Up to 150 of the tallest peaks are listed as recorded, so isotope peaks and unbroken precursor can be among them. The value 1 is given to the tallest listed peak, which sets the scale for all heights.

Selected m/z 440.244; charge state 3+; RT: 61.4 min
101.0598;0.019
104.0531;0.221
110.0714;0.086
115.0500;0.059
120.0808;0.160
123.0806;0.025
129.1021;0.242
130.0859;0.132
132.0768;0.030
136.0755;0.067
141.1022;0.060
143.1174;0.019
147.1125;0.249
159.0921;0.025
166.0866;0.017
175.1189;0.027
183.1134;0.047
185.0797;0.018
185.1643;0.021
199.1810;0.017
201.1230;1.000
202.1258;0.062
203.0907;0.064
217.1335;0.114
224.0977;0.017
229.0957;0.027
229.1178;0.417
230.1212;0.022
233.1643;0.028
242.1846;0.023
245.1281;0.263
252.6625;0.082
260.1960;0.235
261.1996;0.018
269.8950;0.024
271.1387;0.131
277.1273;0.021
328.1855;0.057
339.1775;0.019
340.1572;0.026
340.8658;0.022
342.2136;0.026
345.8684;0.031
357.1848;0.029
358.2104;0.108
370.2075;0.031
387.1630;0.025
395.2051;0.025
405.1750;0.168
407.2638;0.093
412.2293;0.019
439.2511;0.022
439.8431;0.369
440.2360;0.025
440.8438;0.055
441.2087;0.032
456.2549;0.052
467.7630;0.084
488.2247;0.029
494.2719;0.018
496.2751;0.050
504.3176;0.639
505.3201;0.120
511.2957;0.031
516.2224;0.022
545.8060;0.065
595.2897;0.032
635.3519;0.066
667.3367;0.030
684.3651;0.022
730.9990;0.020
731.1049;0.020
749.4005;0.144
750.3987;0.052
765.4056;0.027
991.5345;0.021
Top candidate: DLVK(gg)NMPFLK, confident, 99%
PTMs: a diglycine remnant of ubiquitin on K4
Elemental formula: C60H99N15O16S
Calculated monoisotopic mass: 1317.7115 Da
Share of listed intensity explained: 71%
Neutral mass: 1317.710 Da
Order not shown by the fragments: D1-L2
Peak annotations:
* 147.1125 = y1
* 260.1960 = y2
* 407.2638 = y3
* 504.3176 = y4
* 252.6625 = y4 2+
* 635.3519 = y5
* 749.4005 = y6
* 991.5345 = y7
* 496.2751 = y7 2+
* 545.8060 = y8 2+
* 229.1178 = b2
* 328.1855 = b3
* 684.3651 = b5
* 129.1021 = y1-H2O
* 130.0859 = y1-NH3
* 242.1846 = y2-H2O
* 667.3367 = b5-NH3
* 201.1230 = a2
* 217.1335 = int. PF-CO
* 245.1281 = int. PF
* 342.2136 = int. VK(gg)
* 357.1848 = int. K(gg)N
* 358.2104 = int. PFL
* 456.2549 = int. VK(gg)N
* 488.2247 = int. K(gg)NM
* 104.0531 = immonium M
* 120.0808 = immonium F
* 202.1258 = a2 isotope
* 230.1212 = b2 isotope
* 261.1996 = y2 isotope
* 505.3201 = y4 isotope
* 750.3987 = y6 isotope

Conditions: The sample under study is from Mus musculus. Enzyme: trypsin. Which instrument and fragmentation? Q Exactive and HCD.